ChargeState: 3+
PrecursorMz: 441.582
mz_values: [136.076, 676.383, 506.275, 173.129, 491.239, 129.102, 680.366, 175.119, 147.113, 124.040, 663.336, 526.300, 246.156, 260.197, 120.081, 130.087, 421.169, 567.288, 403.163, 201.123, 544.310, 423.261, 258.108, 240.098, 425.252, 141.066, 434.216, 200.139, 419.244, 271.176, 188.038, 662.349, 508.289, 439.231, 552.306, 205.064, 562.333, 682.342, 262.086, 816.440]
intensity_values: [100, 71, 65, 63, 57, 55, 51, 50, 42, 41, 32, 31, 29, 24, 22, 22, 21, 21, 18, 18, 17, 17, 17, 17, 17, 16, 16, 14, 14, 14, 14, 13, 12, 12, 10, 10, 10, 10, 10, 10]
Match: KAAATTVQEYLK
Conf.: 99%
PTMs: none | Molecular formula: C59H99N15O19 | Share of listed intensity explained: 45% | Backbone bonds with an ion: 8 of 11 | Measured neutral mass: 1321.724 Da | Residues the ladder does not order: K1-A2, A4-T6
Peak labels:
147.113	y1
260.197	y2
423.261	y3
552.306	y4
680.366	y5
200.139	b2
271.176	b3
544.310	b6
129.102	y1-H2O
130.087	y1-NH3
662.349	y5-H2O
663.336	y5-NH3
425.252	b5-H2O
526.300	b6-H2O
403.163	int. QEY-H2O
421.169	int. QEY
136.076	imm(Y)

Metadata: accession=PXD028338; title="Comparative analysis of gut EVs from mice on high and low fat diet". Sample: Mus musculus. The study asks whether the gut senses metabolic changes and passes them to other tissues through extracellular vesicles. Small intestine-derived extracellular vesicles from mice fed a low-fat diet (healthy) or a high-fat diet (diet-induced prediabetes) were compared by label-free proteomics, with three mice per diet. Recorded for this sample: material: small intestine-derived extracellular vesicles; treatment: high-fat diet; extract: ultracentrifugation and sucrose cushion EV pellet. Protein cleavage by trypsin. Acquisition was done on Q Exactive HF.